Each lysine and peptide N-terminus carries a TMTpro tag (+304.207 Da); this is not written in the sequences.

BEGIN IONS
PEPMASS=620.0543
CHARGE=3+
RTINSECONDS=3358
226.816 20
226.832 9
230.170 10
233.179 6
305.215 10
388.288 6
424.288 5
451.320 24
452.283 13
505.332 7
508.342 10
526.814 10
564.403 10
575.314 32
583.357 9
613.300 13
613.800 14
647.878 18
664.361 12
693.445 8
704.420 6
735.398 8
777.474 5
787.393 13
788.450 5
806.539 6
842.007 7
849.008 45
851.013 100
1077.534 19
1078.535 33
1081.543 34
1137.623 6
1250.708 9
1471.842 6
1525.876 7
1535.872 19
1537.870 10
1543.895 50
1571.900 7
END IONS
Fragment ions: 451.320 y1 +K; 564.403 y2 +I; 693.445 y3 +E; 526.814 b4²⁺; 583.357 b5²⁺ +I; 647.878 b6²⁺ +E; 704.420 b7²⁺ +I; 305.215 whole tag
Candidate: GEKQ(+0.98)IEIK, tentative

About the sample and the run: Protease: trypsin. Instrument of acquisition: Orbitrap Fusion Lumos.